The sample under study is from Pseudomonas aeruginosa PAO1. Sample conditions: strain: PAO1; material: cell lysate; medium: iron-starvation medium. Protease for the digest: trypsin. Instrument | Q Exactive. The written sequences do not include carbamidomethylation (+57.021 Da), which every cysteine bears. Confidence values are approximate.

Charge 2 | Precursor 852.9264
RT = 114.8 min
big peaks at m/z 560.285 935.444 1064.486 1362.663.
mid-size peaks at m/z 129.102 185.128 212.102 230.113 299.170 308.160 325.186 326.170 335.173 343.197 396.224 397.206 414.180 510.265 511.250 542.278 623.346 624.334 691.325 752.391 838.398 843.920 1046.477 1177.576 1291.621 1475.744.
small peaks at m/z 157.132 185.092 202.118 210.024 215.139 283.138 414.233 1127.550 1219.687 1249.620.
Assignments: 335.173 [y3 +GMK] | 560.285 [y5 +PQ] | 691.325 [y6 +M] | 838.398 [y7 +F] | 935.444 [y8 +P] | 1064.486 [y9 +E] | 1177.576 [y10 +L] | 1291.621 [y11 +N] | 1362.663 [y12 +A] | 1475.744 [y13 +I] | 230.113 [b2 +QT] | 343.197 [b3 +I] | 414.233 [b4 +A] | 129.102 [y1-H2O] | 1046.477 [y9-H2O] | 212.102 [b2-H2O] | 325.186 [b3-H2O] | 326.170 [b3-NH3] | 396.224 [b4-H2O] | 397.206 [b4-NH3] | 510.265 [b5-H2O] | 511.250 [b5-NH3] | 623.346 [b6-H2O] | 624.334 [b6-NH3] | 752.391 [b7-H2O] | 1127.550 [b10-H2O] | 202.118 [a2] | 843.920 [precursor-H2O^2+] | 157.132 [int(IA-CO)] | 185.128 [int(IA)] | 215.139 [int(TI)] | 283.138 [int(PQG)] | 299.170 [int(IAN)] | 414.180 [int(MPQG)]
Ranking:
* QTIANLEPFMPQGMK, 0.99
Mods: none; Formula: C75H121N19O22S2; Monoisotopic mass: 1703.8375 Da; Error: +0.4 ppm; Matched intensity: 94%; Cleavages seen: 10 of 14; Species: Pseudomonas aeruginosa; Precursor neutral mass: 1703.838 Da; Order not fixed by the main ion series: Q1-T2, P11-Q12, G13-K15